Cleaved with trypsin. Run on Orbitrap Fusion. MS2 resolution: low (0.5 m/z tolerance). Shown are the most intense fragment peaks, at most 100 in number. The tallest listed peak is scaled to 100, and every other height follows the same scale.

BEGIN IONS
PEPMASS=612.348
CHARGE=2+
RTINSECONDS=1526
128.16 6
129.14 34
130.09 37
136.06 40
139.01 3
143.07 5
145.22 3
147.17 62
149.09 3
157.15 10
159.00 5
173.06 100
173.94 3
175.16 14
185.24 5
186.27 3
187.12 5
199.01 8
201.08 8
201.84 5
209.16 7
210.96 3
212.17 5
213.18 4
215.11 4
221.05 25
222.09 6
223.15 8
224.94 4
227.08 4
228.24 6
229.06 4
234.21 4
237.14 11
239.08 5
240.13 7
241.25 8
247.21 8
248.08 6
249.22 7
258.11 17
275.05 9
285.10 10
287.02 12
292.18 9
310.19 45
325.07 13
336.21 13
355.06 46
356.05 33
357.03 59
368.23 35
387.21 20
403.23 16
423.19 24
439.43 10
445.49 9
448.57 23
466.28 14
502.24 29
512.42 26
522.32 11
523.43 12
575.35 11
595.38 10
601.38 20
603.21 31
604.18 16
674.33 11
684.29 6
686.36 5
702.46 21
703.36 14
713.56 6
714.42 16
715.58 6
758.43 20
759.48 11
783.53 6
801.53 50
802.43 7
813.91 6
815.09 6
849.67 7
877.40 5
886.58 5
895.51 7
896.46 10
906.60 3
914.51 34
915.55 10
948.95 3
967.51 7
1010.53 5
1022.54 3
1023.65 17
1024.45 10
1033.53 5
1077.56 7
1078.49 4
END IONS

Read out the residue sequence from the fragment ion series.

Taking the precursor at m/z 612.348 with its charge of 2+, we get a neutral mass of 1222.681 Da.

Stepping through the y ions from the C-terminus, beginning from water plus a proton (19.018):
y1 147.17: +128.15 = K/Q
y2 310.19: +163.02 = Y
y3 423.19: +113.00 = L/I
y4 522.32: +99.13 = V
y6 758.43: +236.11 = a gap consistent with H + V
y7 895.51: +137.08 = H
y(n) 1023.65: +128.14 = a gap consistent with K/Q, or A + G
What remains between the final y ion and the whole peptide (MH+)? 200.04 = a gap consistent with A + E, or L/I + S, or T + V

b series, N-terminal end first, starting from the mass of a proton (1.007):
b2 201.08: +200.07 = a gap consistent with A + E, or L/I + S, or T + V
b3 258.11: +57.03 = G
b5 466.28: +208.17 = a gap consistent with A + H
b7 702.46: +236.18 = a gap consistent with H + V
b8 801.53: +99.07 = V
b9 914.51: +112.98 = L/I
b10 1077.56: +163.05 = Y
(MH+ - H2O) less the final b ion: 128.12 = K/Q

Joining the ladders at b 258.11 and y 895.51: 71.08 = A

The steps fix [gap 200.07]GAH[gap 236.18]VLY(K/Q), where a mass stands for residues that they leave open. L stands for leucine or isoleucine, which have the same mass.

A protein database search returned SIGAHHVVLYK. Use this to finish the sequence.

Gap 200.07 -> SI (200.116)
Gap 236.18 -> HV (236.127)
Calculated mass 1222.682 Da; observed 1222.681 Da.

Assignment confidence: near certain
Identified fragments: 129.14 -> y1-H2O, 136.06 -> imm Y, 147.17 -> y1, 173.06 -> a2, 201.08 -> b2, 240.13 -> b3-H2O, 258.11 -> b3, 292.18 -> y2-H2O, 310.19 -> y2, 423.19 -> y3, 466.28 -> b5, 512.42 -> y9^2, 522.32 -> y4, 684.29 -> b7-H2O, 702.46 -> b7, 758.43 -> y6, 759.48 -> y6+i, 783.53 -> b8-H2O, 801.53 -> b8, 802.43 -> b8+i, 895.51 -> y7, 896.46 -> b9-H2O, 914.51 -> b9, 915.55 -> b9+i, 1023.65 -> y9, 1024.45 -> y9+i, 1077.56 -> b10, 1078.49 -> b10+i